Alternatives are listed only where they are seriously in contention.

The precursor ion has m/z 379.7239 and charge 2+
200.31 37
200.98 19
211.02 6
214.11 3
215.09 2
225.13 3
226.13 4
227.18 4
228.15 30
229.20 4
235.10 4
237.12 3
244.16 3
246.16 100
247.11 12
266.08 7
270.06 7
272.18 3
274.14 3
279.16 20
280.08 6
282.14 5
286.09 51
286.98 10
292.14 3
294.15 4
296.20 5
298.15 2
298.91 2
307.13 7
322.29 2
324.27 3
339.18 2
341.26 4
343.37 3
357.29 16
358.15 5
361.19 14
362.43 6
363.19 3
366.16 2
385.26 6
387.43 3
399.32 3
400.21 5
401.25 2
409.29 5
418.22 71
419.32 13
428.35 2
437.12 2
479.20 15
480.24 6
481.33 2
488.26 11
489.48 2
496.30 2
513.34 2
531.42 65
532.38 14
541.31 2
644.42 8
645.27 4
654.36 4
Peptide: INLDGVK (moderate, 70%); or QVIAEAK (very low, 10%); or anything else (very low, 20%)
More than one peptide fits the precursor and some of the fragments.
Observed mass: 757.433 Da
Peak annotations for the first candidate:
200.31 a(2)
211.02 b(2)-17
228.15 b(2)
246.16 y(2)
324.27 b(3)-17
341.26 b(3)
400.21 y(4)-18
418.22 y(4)
419.32 y(4) isotope
496.30 b(5)-17
531.42 y(5)
532.38 y(5) isotope

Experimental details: Sample organism: Arabidopsis thaliana. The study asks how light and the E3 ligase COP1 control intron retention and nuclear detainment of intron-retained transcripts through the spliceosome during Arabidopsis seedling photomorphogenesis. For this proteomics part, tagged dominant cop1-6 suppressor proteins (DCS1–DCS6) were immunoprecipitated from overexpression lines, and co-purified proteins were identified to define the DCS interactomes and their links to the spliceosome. Protein cleavage by trypsin. Instrument and fragmentation method: Orbitrap Fusion, HCD. Fragment masses are of low resolution, good to about 0.5 m/z.